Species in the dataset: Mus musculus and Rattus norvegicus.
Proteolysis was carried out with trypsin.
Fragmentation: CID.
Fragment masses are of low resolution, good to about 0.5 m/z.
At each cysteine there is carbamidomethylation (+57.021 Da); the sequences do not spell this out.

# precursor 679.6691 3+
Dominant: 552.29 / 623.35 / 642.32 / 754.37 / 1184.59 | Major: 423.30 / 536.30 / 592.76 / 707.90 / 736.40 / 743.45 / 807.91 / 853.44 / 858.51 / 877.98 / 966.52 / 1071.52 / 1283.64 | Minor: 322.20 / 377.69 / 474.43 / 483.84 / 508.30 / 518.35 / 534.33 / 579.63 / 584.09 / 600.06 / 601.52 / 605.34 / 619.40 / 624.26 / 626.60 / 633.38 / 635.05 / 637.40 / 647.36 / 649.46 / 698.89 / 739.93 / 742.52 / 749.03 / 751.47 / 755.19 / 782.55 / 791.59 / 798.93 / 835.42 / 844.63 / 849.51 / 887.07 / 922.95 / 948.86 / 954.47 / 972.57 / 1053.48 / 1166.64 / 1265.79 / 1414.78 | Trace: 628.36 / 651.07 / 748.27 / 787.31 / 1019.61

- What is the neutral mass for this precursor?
  The neutral mass is 2035.985 Da, from (m/z − 1.00728) × 3.

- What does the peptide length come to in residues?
  A total of 18 residues.

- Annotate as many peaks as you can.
  322.20 y2
377.69 y6²⁺
423.30 y3
483.84 y8²⁺
508.30 a5
518.35 b5-H2O
534.33 y4-H2O
536.30 b5
552.29 y4
592.76 b11²⁺
605.34 y5-H2O
623.35 y5
624.26 y5 M+1
633.38 b12-H2O²⁺
637.40 b6
642.32 b12²⁺
698.89 b13-H2O²⁺
707.90 b13²⁺
736.40 y6-H2O
742.52 y13-H2O²⁺
743.45 b14²⁺
751.47 y13²⁺
754.37 y6
755.19 y6 M+1
807.91 y14²⁺ or b15²⁺
835.42 y7-H2O
849.51 b16-H2O²⁺
853.44 y7
858.51 b16²⁺
877.98 y16-H2O²⁺
887.07 y16²⁺
922.95 b17-H2O²⁺
954.47 b9-H2O
966.52 y8
972.57 b9
1053.48 b10-H2O
1071.52 b10
1166.64 b11-H2O
1184.59 b11
1283.64 b12
1414.78 b13

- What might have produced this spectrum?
  * YTSALTYDGVLVMAETFR 99%

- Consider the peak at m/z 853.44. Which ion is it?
  Ion: y7. m/z: 853.44. Corresponds to the last 7 residues (VMAETFR), charge 1+.